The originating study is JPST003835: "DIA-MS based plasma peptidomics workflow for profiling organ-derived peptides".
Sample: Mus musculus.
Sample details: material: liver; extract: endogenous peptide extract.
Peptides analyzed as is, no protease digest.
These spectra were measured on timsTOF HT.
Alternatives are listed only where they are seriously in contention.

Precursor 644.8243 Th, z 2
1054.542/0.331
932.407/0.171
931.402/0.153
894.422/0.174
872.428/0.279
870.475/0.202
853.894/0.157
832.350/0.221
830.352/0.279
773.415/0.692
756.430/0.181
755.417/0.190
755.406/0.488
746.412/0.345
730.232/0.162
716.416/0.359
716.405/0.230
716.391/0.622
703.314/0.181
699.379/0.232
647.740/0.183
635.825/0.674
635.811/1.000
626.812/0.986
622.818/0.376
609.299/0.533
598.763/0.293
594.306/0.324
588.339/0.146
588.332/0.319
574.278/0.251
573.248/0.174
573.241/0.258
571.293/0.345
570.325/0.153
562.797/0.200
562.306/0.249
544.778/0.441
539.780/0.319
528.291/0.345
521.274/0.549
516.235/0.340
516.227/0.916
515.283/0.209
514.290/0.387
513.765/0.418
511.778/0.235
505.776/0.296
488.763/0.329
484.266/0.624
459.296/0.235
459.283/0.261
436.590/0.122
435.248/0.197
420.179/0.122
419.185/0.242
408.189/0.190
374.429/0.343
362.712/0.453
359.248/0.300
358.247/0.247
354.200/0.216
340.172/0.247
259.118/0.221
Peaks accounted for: 358.247 is b_3 | 419.185 is y_4 | 459.296 is b_4 | 484.266 is b_9^2 | 516.227 is y_5 | 570.325 is b_5-H2O | 571.293 is b_11^2 | 573.248 is y_6 | 588.332 is b_5 | 594.306 is y_11^2 | 635.811 is p-H2O^2 | 699.379 is b_6-NH3 | 716.391 is b_6 | 755.406 is b_7-H2O | 773.415 is b_7 | 830.352 is y_8 | 870.475 is b_8 | 931.402 is y_9 | 932.407 is y_9 iso1 | 1054.542 is b_10
Possible peptides: {"TKKTEQGPPSSE": 0.99}
PTMs: none; Formula: C53H89N15O22; Monoisotopic mass: 1287.6307 Da; Error: +2.6 ppm; Explained intensity: 37%; Bonds covered: 10 of 11; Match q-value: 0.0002; Residues the ladder does not order: none